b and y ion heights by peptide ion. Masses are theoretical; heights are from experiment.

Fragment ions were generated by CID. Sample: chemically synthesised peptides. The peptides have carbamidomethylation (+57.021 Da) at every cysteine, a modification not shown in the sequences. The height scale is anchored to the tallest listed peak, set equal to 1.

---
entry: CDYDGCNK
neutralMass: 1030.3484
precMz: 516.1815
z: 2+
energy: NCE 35
moz: [756.298, 593.235, 478.208, 276.065, 439.128, 554.155, 871.325, 261.156, 421.186, 771.207, 378.653, 611.177, 885.250]
ab: [1.000, 0.569, 0.554, 0.461, 0.338, 0.246, 0.092, 0.077, 0.077, 0.077, 0.062, 0.062, 0.062]
ann: ["y6", "y5", "y4", "b2", "b3", "b4", "y7", "y2", "y3", "b6", "y6²⁺", "b5", "b7"]

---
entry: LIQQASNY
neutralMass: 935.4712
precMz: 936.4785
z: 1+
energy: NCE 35
moz: [755.405, 554.330, 710.310, 641.362, 582.252, 483.293, 355.234, 383.156, 454.193, 296.124, 823.394]
ab: [1.000, 0.660, 0.460, 0.360, 0.300, 0.220, 0.080, 0.060, 0.050, 0.030, 0.020]
ann: ["b7", "b5", "y6", "b6", "y5", "b4", "b3", "y3", "y4", "y2", "y7"]

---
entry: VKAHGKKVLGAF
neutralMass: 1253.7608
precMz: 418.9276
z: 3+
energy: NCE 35
moz: [545.348, 514.306, 578.353, 166.086, 481.319, 509.830, 410.258, 228.171, 407.229, 436.267, 237.123, 478.787, 311.195, 634.392, 819.509, 299.208, 375.243, 621.383, 294.145, 506.297]
ab: [1.000, 0.820, 0.530, 0.310, 0.160, 0.160, 0.090, 0.070, 0.070, 0.050, 0.040, 0.040, 0.030, 0.030, 0.030, 0.020, 0.020, 0.020, 0.010, 0.010]
ann: ["b11²⁺", "y10²⁺", "y11²⁺", "y1", "b9²⁺", "b10²⁺", "y8²⁺", "b2", "y4", "b4", "y2", "y9²⁺", "b6²⁺", "y6", "y8", "b3", "b7²⁺", "b6", "y3", "y5"]

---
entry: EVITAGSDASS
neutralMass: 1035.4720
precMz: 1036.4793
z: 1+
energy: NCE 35
moz: [844.405, 931.437, 695.284, 808.368, 773.368, 594.237, 523.199, 658.341, 514.287, 571.309, 443.250, 379.146]
ab: [1.000, 0.939, 0.657, 0.495, 0.384, 0.333, 0.162, 0.121, 0.111, 0.111, 0.051, 0.020]
ann: ["b9", "b10", "y8", "y9", "b8", "y7", "y6", "b7", "b5", "b6", "b4", "y4"]

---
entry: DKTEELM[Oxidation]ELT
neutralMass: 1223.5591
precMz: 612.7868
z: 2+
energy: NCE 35
moz: [603.262, 553.258, 716.346, 496.716, 992.424, 1105.508, 509.228, 863.382, 555.273, 474.219, 981.445, 622.312, 362.192, 751.354, 233.150, 244.129, 345.177, 880.397]
ab: [1.000, 0.840, 0.320, 0.300, 0.290, 0.260, 0.240, 0.220, 0.110, 0.090, 0.090, 0.070, 0.060, 0.060, 0.050, 0.050, 0.020, 0.020]
ann: ["b5", "b9²⁺", "b6", "b8²⁺", "b8", "b9", "y4", "b7", "y9²⁺", "b4", "y8", "y5", "y3", "y6", "y2", "b2", "b3", "y7"]

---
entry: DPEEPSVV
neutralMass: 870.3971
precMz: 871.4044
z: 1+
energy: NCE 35
moz: [754.325, 401.239, 471.172, 530.282, 655.257, 756.377, 568.225, 342.130]
ab: [1.000, 0.360, 0.160, 0.050, 0.040, 0.040, 0.020, 0.010]
ann: ["b7", "y4", "b4", "y5", "b6", "y7", "b5", "b3"]

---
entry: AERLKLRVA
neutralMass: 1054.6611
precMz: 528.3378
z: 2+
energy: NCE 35
moz: [483.814, 492.819, 428.298, 470.272, 434.280, 458.309, 699.488, 586.404, 357.188, 345.224, 711.451, 201.087, 598.367, 855.589, 189.123, 299.687, 293.705, 356.229, 867.552]
ab: [1.000, 1.000, 0.764, 0.444, 0.319, 0.222, 0.181, 0.111, 0.097, 0.083, 0.069, 0.056, 0.042, 0.042, 0.028, 0.028, 0.014, 0.014, 0.014]
ann: ["b8²⁺", "y8²⁺", "y7²⁺", "b4", "b7²⁺", "y4", "y6", "y5", "b3", "y3", "b6", "b2", "b5", "y7", "y2", "b5²⁺", "y5²⁺", "b6²⁺", "b7"]

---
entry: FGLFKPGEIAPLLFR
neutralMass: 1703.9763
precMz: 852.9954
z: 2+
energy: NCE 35
moz: [1112.646, 620.874, 318.181, 829.529, 1240.741, 465.250, 645.408, 716.445, 1015.594, 593.345, 694.408, 876.461, 958.572, 989.545, 1060.583, 438.734, 556.827, 779.461]
ab: [1.000, 0.080, 0.060, 0.050, 0.050, 0.040, 0.040, 0.040, 0.040, 0.020, 0.020, 0.020, 0.020, 0.020, 0.020, 0.010, 0.010, 0.010]
ann: ["y10", "y11²⁺", "b3", "y7", "y11", "b4", "y5", "y6", "y9", "b5", "y12²⁺", "b8", "y8", "b9", "b10", "b8²⁺", "y10²⁺", "y14²⁺"]

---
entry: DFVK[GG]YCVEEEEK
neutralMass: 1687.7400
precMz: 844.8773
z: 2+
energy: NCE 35
moz: [1085.446, 664.295, 713.830, 787.364, 922.382, 1327.583, 663.283, 604.309, 767.372, 762.352, 1026.471, 534.241, 263.103, 1155.514, 362.171, 927.403, 1284.557, 1413.599, 1542.642, 405.198, 276.155, 1426.652]
ab: [1.000, 0.700, 0.490, 0.490, 0.430, 0.230, 0.210, 0.130, 0.130, 0.120, 0.110, 0.100, 0.080, 0.070, 0.060, 0.050, 0.050, 0.050, 0.050, 0.040, 0.030, 0.020]
ann: ["y8", "y9²⁺", "y10²⁺", "y11²⁺", "y7", "y9", "y5", "b4", "b5", "y6", "b7", "y4", "b2", "b8", "b3", "b6", "b9", "b10", "b11", "y3", "y2", "y10"]

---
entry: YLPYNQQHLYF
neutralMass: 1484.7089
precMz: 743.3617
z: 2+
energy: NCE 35
moz: [660.822, 651.314, 661.830, 605.288, 707.351, 1209.569, 579.293, 556.762, 277.155, 522.749, 949.453, 329.150, 1157.574, 907.431, 442.234, 779.372, 1044.490, 1320.637, 418.208, 354.179, 475.230, 537.271, 1112.516]
ab: [1.000, 0.550, 0.430, 0.380, 0.130, 0.130, 0.120, 0.070, 0.060, 0.060, 0.060, 0.050, 0.050, 0.040, 0.030, 0.030, 0.030, 0.030, 0.020, 0.010, 0.010, 0.010, 0.010]
ann: ["b10²⁺", "b5", "y10²⁺", "y9²⁺", "y5", "y9", "y4", "y8²⁺", "b2", "b8²⁺", "y7", "y2", "b9", "b7", "y3", "b6", "b8", "b10", "y6²⁺", "y5²⁺", "y7²⁺", "b4", "y8"]